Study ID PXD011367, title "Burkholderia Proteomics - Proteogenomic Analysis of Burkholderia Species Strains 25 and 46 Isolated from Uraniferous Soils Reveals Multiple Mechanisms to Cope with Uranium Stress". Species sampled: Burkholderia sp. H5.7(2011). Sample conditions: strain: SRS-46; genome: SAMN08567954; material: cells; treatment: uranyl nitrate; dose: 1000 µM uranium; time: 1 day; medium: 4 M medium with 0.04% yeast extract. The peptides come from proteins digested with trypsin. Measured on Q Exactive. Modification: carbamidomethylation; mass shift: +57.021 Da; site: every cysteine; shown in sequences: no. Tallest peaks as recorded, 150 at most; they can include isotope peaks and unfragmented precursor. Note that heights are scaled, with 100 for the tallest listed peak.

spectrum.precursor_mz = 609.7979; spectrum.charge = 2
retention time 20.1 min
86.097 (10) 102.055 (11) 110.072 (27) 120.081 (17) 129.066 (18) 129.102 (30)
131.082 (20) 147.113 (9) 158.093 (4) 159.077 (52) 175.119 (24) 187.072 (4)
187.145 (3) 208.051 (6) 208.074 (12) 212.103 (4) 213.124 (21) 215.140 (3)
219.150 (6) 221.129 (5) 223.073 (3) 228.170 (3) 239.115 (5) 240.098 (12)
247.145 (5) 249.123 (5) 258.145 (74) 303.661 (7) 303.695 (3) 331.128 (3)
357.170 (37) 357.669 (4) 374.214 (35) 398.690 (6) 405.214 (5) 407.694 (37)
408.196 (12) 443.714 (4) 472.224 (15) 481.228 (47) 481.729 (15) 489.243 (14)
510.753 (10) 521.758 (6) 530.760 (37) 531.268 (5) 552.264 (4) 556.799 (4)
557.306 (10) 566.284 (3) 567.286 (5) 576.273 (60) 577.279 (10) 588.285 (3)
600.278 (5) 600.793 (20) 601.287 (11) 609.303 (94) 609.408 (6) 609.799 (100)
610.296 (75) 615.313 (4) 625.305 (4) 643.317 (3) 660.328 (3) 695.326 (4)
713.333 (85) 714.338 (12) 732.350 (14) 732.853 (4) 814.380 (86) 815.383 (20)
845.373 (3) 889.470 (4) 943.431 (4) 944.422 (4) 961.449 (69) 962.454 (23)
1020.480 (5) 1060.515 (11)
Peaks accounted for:
- y1, 175.119
- y3, 374.214
- y4, 489.243
- y5, 576.273
- y6, 713.333
- y6²⁺, 357.170
- y7, 814.380
- y7²⁺, 407.694
- y8, 961.449
- y8²⁺, 481.228
- y9, 1060.515
- y9²⁺, 530.760
- y10²⁺, 566.284
- b2, 159.077
- b3, 258.145
- b4, 405.214
- b6, 643.317
- b8, 845.373
- y1-NH3, 158.093
- y6-H2O, 695.326
- y7-H2O²⁺, 398.690
- y8-H2O, 943.431
- y8-NH3, 944.422
- y9-H2O²⁺, 521.758
- b6-H2O, 625.305
- a2, 131.082
- precursor-H2O²⁺, 600.793
- precursor-NH3²⁺, 601.287
- precursor²⁺, 609.799
- int(DA), 187.072
- int(VF-CO), 219.150
- int(FT-CO), 221.129
- int(TH), 239.115
- int(VF), 247.145
- int(FT), 249.123
- imm H, 110.072
- imm F, 120.081
- y6²⁺ 13C, 357.669
- y7²⁺ 13C, 408.196
- y8²⁺ 13C, 481.729
- y5 13C, 577.279
- precursor²⁺ 13C, 610.296
- y6 13C, 714.338
- y7 13C, 815.383
- y8 13C, 962.454
Candidates:
- SAVFTHSDAQR (99%)
Molecular formula: C51H79N17O18; Precursor error: +1.9 ppm; Matched intensity: 76%; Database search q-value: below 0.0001; Protein: Peptide methionine sulfoxide reductase MsrA (msrA, A0A1B4LG32); Position in protein: 100-110